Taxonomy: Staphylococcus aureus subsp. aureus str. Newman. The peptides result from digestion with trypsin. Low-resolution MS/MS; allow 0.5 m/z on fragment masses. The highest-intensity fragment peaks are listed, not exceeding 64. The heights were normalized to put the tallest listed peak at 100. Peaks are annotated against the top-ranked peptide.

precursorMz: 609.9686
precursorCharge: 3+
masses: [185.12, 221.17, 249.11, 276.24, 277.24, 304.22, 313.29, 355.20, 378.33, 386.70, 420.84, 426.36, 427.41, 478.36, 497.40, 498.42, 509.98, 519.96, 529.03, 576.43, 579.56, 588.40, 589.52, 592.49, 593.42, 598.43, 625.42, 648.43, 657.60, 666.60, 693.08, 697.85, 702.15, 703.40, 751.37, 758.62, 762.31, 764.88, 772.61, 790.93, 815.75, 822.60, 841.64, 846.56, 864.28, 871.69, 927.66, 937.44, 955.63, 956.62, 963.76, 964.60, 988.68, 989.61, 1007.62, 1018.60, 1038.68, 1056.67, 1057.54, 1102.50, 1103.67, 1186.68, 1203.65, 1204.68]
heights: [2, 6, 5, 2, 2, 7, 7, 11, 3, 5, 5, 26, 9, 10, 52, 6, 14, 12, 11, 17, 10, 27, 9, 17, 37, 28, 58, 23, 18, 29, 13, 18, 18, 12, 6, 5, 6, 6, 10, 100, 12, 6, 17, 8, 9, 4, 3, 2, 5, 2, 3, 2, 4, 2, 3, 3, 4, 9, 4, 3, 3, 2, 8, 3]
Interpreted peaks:
185.12  y1
313.29  y2
426.36  y3
497.40  y4
625.42  y5
772.61  y6
988.68  y8
815.75  y13++
864.28  y14++
576.43  y14+++
420.84  b7++
955.63  b8
478.36  b8++
1056.67  b9
529.03  b9++
1203.65  b10
666.60  b11++
702.15  b12++
758.62  b13++
937.44  b8-H2O
519.96  b9-H2O++
593.42  b10-H2O++
657.60  b11-H2O++
693.08  b12-H2O++
427.41  y3 M+1
498.42  y4 M+1
956.62  b8 M+1
989.61  y8 M+1
1057.54  b9 M+1
1204.68  b10 M+1
Ranking:
1) TPEFHIDDTFQAIQR[Label:13C(6)15N(4)]	almost certain
Elemental formula: C75[13C]6H120N18[15N]4O26
Mass error: +0.7 ppm
Intensity explained: 52%
Backbone bonds with an ion: 10 of 14
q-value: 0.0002
Protein's organism: Staphylococcus aureus
Neutral mass: 1826.884 Da